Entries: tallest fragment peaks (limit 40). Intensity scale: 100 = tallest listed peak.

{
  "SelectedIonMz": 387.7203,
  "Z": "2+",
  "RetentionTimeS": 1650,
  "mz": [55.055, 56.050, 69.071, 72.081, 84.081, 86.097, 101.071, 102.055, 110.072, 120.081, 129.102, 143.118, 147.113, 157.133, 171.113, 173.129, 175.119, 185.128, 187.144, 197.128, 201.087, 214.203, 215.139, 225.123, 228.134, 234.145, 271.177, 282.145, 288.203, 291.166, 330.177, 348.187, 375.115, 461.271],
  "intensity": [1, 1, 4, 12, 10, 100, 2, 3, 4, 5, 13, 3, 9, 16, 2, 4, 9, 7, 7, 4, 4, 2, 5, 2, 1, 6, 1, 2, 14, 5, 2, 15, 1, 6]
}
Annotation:
* 147.113 = y1
* 234.145 = y2
* 291.166 = y3
* 348.187 = y4
* 461.271 = y5
* 185.128 = b2
* 129.102 = y1-H2O
* 330.177 = y4-H2O
* 157.133 = a2
* 143.118 = IG-CO internal
* 171.113 = IG internal
* 201.087 = AE internal
* 228.134 = IGG internal
* 84.081 = K-NH3 immonium
* 86.097 = L/I immonium
* 102.055 = E immonium
Best hit: LAEIGGSK
Conf.: 99%
Other candidates: none found
Modifications: none
Chemical formula: C33H59N9O12
Precursor error: -2.9 ppm
Explained intensity: 71%
Bonds covered: 6 of 7
Protein match: Orotate phosphoribosyltransferase 1 (URA5, P13298)
Position in protein: 89-96

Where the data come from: Organism(s): Saccharomyces cerevisiae. Recorded for this sample: medium: YPD. Enzyme: trypsin. The instrument in this experiment was Q Exactive HF.